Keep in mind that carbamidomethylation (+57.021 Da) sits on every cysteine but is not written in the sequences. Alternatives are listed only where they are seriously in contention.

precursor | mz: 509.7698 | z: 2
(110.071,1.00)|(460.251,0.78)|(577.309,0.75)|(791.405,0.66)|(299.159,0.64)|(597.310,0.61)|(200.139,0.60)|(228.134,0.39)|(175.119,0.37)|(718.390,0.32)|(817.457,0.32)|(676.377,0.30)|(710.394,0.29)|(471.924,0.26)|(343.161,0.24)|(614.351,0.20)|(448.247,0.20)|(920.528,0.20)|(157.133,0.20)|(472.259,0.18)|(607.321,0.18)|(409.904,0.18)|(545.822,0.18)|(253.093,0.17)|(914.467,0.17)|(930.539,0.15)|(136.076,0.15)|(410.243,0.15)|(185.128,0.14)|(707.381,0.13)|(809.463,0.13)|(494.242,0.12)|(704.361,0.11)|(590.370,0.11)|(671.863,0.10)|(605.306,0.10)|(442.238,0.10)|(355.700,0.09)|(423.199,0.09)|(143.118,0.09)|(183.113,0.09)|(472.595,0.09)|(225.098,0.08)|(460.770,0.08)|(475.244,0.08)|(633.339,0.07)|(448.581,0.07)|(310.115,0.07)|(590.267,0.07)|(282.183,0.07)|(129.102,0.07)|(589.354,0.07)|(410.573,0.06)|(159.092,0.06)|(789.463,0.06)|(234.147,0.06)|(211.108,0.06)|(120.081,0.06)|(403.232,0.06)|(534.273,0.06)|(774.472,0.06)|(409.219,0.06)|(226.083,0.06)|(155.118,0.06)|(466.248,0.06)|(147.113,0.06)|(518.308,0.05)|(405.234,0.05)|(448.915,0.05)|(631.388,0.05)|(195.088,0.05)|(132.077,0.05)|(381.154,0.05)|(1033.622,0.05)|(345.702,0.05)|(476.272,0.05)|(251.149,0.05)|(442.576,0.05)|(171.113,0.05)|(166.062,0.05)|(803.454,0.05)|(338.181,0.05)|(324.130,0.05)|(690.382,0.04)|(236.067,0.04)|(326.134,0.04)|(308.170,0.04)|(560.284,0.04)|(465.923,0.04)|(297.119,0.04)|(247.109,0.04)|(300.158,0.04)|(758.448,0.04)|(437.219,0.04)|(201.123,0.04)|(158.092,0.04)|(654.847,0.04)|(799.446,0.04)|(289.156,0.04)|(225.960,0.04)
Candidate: NLDVPTGFR (good)
Modifications: none
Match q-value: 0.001
Measured neutral mass: 1017.525 Da
Order taken from the database: N1-L2, P5-F8
Peak annotations:
577.309: y5
791.405: y7
200.139: a2
228.134: b2
175.119: y1
676.377: y6
343.161: b3
211.108: b2-NH3
120.081: imm F
326.134: b3-NH3
560.284: y5-NH3
158.092: y1-NH3
289.156: y5^2

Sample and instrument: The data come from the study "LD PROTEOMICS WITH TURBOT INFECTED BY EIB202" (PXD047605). The sample was prepared from Scophthalmus maximus. Liver homogenised in sucrose buffer, lipid droplets purified by ultracentrifugation and washing, proteins extracted; 4D label-free LC-MS/MS on Q Exactive HF. Conditions of this sample: material: liver lipid droplets; time: 48 hours post-injection; treatment: PBS injection (control). Proteins were proteolysed with trypsin. The instrument in this experiment was Q Exactive HF; ions were fragmented by HCD.